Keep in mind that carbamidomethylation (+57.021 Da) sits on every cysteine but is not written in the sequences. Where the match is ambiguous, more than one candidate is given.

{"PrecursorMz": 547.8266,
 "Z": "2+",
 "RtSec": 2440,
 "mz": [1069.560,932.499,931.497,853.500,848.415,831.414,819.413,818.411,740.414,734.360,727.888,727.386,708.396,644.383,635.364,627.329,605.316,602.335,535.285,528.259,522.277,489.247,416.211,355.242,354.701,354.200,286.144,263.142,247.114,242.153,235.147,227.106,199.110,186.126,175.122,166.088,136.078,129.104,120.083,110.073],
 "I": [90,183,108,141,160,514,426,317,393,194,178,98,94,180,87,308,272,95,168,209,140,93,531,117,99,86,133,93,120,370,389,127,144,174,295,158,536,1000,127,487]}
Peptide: GALLLVTHDR (prob. 99%)
PTMs: none | Elemental formula: C48H83N15O14 | Monoisotopic mass: 1093.6244 Da | Mass error: +13.0 ppm | Matched intensity: 25% | Bond coverage: 5 of 9 | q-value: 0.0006 | Organism: Carnobacterium maltaromaticum
Peak assignments: y1 175.122, y4 528.259, y5 627.329, y6 740.414, y7 853.500, b3 242.153, b4 355.242, imm. H 110.073
Likely interfering peptide: GKDGLVHISELANER, charge 3, m/z 546.63; its peaks: b2 186.126, y4 489.247, y5 602.335, y7 818.411, y8 931.497

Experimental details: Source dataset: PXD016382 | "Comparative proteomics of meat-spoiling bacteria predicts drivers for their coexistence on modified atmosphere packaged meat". Recorded for this sample: material: bacterial cells; medium: meat simulation medium; time: exponential growth phase. The digesting enzyme was trypsin. Measured on Q Exactive HF-X (HCD).